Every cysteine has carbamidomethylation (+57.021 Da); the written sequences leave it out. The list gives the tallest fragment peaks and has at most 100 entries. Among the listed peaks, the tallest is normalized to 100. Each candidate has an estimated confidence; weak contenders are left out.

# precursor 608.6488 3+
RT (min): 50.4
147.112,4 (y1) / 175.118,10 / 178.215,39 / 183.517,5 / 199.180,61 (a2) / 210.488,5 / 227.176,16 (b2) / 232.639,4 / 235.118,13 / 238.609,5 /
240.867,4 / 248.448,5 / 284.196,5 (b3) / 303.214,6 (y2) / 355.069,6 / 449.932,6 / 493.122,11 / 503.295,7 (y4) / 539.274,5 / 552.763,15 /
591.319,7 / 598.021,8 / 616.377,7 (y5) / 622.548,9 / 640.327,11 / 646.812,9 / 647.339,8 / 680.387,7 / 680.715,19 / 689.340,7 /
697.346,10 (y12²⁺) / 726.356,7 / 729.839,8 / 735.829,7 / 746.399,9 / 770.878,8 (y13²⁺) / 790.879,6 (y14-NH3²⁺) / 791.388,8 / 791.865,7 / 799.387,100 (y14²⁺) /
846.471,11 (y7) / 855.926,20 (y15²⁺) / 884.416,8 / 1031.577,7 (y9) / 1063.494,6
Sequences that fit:
- LLGFDSCGKTEIAERK	0.99
Mods: only the fixed ones
Monoisotopic mass: 1822.9247 Da
Error: -0.1 ppm
Intensity explained: 49%
Bond coverage: 10 of 15
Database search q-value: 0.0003
Measured neutral mass: 1822.925 Da
Stretches of unproven order: D5-C7, G8-K9, T10-E11, A13-E14

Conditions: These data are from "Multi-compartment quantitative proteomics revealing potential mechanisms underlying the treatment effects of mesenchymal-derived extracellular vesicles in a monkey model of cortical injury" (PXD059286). The biological material was derived from Macaca mulatta. Sample conditions: material: depleted plasma; health: cortical injury of primary motor cortex; time: 14 days after injury (before second infusion). Cleavage enzyme: trypsin. Which instrument and fragmentation? Orbitrap Fusion Lumos and HCD.